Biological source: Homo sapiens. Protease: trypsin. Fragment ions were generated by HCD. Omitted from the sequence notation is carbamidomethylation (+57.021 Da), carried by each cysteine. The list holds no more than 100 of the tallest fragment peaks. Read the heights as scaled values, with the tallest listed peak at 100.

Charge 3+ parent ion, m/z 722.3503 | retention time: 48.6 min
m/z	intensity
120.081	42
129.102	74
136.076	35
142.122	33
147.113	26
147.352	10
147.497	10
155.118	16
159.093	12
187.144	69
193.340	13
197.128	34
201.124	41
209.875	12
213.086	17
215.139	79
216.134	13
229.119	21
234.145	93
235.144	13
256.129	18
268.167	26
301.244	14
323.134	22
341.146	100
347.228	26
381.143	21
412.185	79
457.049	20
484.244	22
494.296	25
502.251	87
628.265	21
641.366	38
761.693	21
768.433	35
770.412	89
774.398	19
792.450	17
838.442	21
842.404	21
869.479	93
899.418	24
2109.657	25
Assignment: LTATDPDQGPNGEVEFFLSK
Reliability: firm, 99%
Elemental formula: C96H145N23O34
Theoretical neutral mass: 2164.0324 Da
Error: -1.5 ppm
Explained intensity: 67%
Bond coverage: 10 of 19
Taxon: Homo sapiens
Residues whose order the peaks leave open: L1-T2, A3-D5, P6-G9, P10-E13
Labelled peaks: y1 (147.113); y2 (234.145); y3 (347.228); y4 (494.296); y5 (641.366); y6 (770.412); y7 (869.479); b2 (215.139); b5 (502.251); b9 (899.418); y1-H2O (129.102); y2-H2O (216.134); b2-H2O (197.128); b3-H2O (268.167); b5-H2O (484.244); a2 (187.144); int LS (201.124); int DP (213.086); int EV (229.119); int PDQ (341.146); imm(F) (120.081)